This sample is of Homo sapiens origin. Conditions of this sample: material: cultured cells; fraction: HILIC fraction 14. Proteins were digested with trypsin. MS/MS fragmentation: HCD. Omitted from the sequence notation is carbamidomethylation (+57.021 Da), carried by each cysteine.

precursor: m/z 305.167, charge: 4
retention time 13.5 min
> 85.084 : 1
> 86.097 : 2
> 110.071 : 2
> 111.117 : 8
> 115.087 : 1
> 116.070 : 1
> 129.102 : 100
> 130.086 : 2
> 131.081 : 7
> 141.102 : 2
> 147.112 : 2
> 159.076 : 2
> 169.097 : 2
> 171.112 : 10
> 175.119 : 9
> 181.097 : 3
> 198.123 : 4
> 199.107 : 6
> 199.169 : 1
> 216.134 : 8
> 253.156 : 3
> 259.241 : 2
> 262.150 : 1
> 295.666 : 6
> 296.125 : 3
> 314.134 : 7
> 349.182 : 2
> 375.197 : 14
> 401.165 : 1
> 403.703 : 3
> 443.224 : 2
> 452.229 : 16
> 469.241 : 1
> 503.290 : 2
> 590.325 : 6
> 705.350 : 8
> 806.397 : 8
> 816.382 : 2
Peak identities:
m/z 175.119: y1 +R
m/z 375.197: y3 +AE
m/z 503.290: y4 +K
m/z 590.325: y5 +S
m/z 295.666: y5++
m/z 705.350: y6 +D
m/z 806.397: y7 +T
m/z 403.703: y7++
m/z 452.229: y8++ +P
m/z 443.224: y8-H2O++
m/z 169.097: b2-H2O
m/z 349.182: b7-H2O++
m/z 296.125: internal-PTD-H2O
m/z 314.134: internal-PTD
m/z 401.165: internal-PTDS
Interpretation: VSKPTDSKAER, probability 99%
Formula: C50H88N16O19
Theoretical neutral mass: 1216.6412 Da
Explained intensity: 34%
Source protein: Aspartate--tRNA ligase, mitochondrial (DARS2, Q6PI48)
Taxon: Homo sapiens
Precursor neutral mass: 1216.639 Da
Order not shown by the fragments: V1-K3, A9-E10